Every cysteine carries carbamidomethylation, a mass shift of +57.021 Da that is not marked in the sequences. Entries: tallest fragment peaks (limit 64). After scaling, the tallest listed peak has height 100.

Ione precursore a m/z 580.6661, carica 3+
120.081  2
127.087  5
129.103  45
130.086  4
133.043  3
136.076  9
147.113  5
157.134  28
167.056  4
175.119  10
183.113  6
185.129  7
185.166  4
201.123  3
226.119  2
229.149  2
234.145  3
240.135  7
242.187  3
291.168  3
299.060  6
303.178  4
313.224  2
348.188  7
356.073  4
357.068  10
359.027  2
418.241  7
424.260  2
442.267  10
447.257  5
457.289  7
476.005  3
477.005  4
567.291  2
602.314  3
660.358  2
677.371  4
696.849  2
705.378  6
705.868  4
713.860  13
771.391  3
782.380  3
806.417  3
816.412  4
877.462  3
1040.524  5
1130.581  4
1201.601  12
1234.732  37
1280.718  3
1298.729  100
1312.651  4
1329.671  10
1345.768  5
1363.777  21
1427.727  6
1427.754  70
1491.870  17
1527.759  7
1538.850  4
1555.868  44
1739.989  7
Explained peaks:
  129.103 y1-H2O
  130.086 y1-NH3
  147.113 y1
  157.134 a2
  185.129 b2
  234.145 y2
  242.187 internal-LK
  291.168 y3
  313.224 b3
  348.188 y4
  424.260 b4-H2O
  442.267 b4
  447.257 y5
  705.378 y14-H2O^2
  1234.732 y13-CH4SO
  1280.718 y13-H2O
  1298.729 y13
  1363.777 y14-CH4SO
  1491.870 y15-CH4SO
  1538.850 y15-NH3
  1555.868 y15
  1739.989 prec
Best candidate: ALKEPARPM[Oxidation]VAIVGGSK
Certainty: 99%
Mods: oxidation on M9
Formula: C76H134N22O22S
Calculated monoisotopic mass: 1738.9764 Da
Precursor mass error: +0.1 ppm
Backbone bonds with an ion: 8 of 16
Source protein: Phosphoglycerate kinase (pgk, A0A6S5JWX2)
Taxon: Enterobacter cloacae
Observed mass: 1738.976 Da

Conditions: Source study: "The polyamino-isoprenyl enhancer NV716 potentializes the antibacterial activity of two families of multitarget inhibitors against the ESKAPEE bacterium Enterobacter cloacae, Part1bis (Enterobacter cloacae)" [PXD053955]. Taxon: Enterobacter cloacae. Conditions of this sample: strain: ATCC 23355; material: cell lysate; extract: streptavidin enrichment of click-labelled proteins. Proteins were subjected to digestion with trypsin. Recorded on Q Exactive Plus. These are deconvoluted peaks, so an ion of higher charge, the precursor included, can appear at its 1+ m/z.